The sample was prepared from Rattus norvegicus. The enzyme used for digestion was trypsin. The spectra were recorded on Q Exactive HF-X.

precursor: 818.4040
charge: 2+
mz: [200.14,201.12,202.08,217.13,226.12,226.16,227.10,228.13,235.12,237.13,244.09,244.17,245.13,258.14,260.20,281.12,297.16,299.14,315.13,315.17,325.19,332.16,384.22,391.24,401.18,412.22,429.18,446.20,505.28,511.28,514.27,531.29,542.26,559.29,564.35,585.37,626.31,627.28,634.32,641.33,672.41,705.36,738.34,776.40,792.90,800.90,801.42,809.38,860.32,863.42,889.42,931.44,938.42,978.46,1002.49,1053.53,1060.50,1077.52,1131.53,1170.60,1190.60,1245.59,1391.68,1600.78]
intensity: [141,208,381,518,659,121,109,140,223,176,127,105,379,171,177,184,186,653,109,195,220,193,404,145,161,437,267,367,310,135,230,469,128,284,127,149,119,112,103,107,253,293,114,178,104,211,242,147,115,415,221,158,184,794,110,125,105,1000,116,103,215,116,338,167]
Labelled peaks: 202.08 [internal-SN], 217.13 [a2], 245.13 [b2], 260.20 [y2], 315.13 [internal-AEN], 332.16 [b3], 391.24 [y3], 412.22 [internal-PSNI], 429.18 [b4-NH3], 446.20 [b4], 505.28 [y4], 531.29 [a5], 542.26 [b5-NH3], 559.29 [b5], 626.31 [internal-PSNIVD], 634.32 [y5], 641.33 [b6-NH3], 705.36 [y6], 776.40 [y7], 863.42 [y8], 931.44 [b9], 978.46 [y9], 1002.49 [b10], 1060.50 [y10-NH3], 1077.52 [y10], 1131.53 [b11], 1190.60 [y11], 1245.59 [b12], 1391.68 [y13]
Peptide call: FPSNIVDSAAENMIK (almost certain)
Monoisotopic mass: 1634.7974 Da; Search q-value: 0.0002; Stretches of unproven order: F1-P2, I14-K15